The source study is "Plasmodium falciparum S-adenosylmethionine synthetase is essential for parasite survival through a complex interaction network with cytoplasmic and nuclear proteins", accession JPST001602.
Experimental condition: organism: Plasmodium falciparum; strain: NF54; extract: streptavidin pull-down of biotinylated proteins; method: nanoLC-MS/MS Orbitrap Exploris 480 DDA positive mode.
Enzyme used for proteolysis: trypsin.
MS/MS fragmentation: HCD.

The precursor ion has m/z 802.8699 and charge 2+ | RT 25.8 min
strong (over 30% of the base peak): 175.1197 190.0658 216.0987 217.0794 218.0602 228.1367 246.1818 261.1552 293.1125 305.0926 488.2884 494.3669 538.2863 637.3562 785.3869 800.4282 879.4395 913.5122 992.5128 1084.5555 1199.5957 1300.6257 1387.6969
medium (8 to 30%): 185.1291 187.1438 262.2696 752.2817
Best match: C[+57.0215]GSTDGNIYVYEVK
P(correct): 0.99
PTMs: carbamidomethylation on C1; Monoisotopic mass: 1603.7188 Da; Neutral mass: 1603.725 Da; Specificity: one end was not made by the enzyme
Ion assignments: 246.1818 is y2, 538.2863 is y4, 637.3562 is y5, 800.4282 is y6, 913.5122 is y7, 1084.5555 is y9, 1199.5957 is y10, 1300.6257 is y11, 1387.6969 is y12, 218.0602 is b2, 305.0926 is b3, 190.0658 is a2, 228.1367 is int(NI), 293.1125 is int(YE)